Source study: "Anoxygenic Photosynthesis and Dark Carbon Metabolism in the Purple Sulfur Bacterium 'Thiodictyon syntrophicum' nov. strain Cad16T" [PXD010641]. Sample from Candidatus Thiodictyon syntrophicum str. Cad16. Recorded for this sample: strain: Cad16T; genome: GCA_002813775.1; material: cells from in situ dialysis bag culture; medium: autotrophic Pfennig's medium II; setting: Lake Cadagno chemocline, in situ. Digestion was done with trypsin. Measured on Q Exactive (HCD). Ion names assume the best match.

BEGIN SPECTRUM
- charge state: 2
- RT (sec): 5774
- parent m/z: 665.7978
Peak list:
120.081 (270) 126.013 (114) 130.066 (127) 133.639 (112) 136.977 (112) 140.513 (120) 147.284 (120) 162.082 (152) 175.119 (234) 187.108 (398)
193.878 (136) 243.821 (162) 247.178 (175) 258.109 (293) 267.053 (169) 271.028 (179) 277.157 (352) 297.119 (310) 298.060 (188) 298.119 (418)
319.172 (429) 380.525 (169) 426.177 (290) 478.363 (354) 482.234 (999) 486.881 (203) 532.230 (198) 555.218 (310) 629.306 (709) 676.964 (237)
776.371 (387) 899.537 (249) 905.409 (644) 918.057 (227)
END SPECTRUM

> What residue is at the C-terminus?
Arginine, R.

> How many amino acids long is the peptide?
Residue count: 10.

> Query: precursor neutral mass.
M = (m/z − 1.00728) × 2 = 1329.581 Da.

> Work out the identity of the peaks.
175.12 = y1 +R; 319.17 = y3 +GS; 482.23 = y4 +Y; 629.31 = y5 +F; 776.37 = y6 +F; 905.41 = y7 +E; 298.12 = b2 +(-17.03)-QW; 426.18 = b3 +Q; 555.22 = b4 +E; 258.11 = internal QE; 120.08 = imm. F

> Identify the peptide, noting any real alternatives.
(-17.03)-QWQEFFYGSR, probability 0.99

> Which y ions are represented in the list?
y1, y3, y4, y5, y6 and y7.

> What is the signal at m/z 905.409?
The peak at m/z 905.409 comes from y7, that is, the last 7 residues (EFFYGSR), charge 1+.

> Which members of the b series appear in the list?
b2, b3 and b4.